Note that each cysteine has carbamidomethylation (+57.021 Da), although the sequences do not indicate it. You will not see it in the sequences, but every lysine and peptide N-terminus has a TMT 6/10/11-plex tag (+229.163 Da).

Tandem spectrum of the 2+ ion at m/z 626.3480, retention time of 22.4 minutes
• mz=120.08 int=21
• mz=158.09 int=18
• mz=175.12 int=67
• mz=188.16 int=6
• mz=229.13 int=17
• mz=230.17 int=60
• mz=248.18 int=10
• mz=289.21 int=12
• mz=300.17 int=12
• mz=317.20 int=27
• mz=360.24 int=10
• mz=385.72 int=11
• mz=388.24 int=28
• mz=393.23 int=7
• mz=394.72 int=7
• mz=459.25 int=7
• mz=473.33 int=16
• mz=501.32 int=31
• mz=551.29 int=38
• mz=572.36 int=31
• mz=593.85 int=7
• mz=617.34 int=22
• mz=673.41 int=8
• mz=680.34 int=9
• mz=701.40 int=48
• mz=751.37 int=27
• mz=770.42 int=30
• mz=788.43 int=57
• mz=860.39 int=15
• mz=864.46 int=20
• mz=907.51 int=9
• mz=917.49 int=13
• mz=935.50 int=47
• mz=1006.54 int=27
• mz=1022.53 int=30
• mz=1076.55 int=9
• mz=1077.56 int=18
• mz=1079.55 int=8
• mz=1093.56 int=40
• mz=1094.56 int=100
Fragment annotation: 120.08 immonium F, 158.09 y(1)-NH3, 175.12 y(1), 229.13 y(2)-NH3, 230.17 cleaved tag, 289.21 a(1), 300.17 y(3)-NH3, 317.20 b(1), 360.24 a(2), 388.24 b(2), 459.25 y(9)-H2O++, 473.33 a(3), 501.32 b(3), 551.29 y(5), 572.36 b(4), 617.34 precursor-H2O++, 673.41 a(5), 680.34 y(6), 701.40 b(5), 751.37 y(7), 770.42 b(6)-H2O, 788.43 b(6), 864.46 y(8), 907.51 a(7), 917.49 b(7)-H2O, 935.50 b(7), 1006.54 b(8)
Leading candidate: SALAESFAAR (confidence 99%)
Elemental formula: C52[13C]4H91N14[15N]O17; Calculated monoisotopic mass: 1250.6822 Da; Error: -0.6 ppm; Share of listed intensity explained: 73%; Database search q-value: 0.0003; Residues the ladder does not order: none

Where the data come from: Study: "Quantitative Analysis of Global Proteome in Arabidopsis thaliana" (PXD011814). Organism of origin: Arabidopsis thaliana. Liquid nitrogen grinding, urea lysis, TCA precipitation, trypsin digestion, TMT 6-plex labelling, high pH RP-HPLC into 18 fractions, nanoLC-MS/MS on Q Exactive with EASY-nLC 1000. Sample conditions: material: seedling. Enzymatic digestion was performed using trypsin. Fragmentation by HCD; spectra measured on Q Exactive.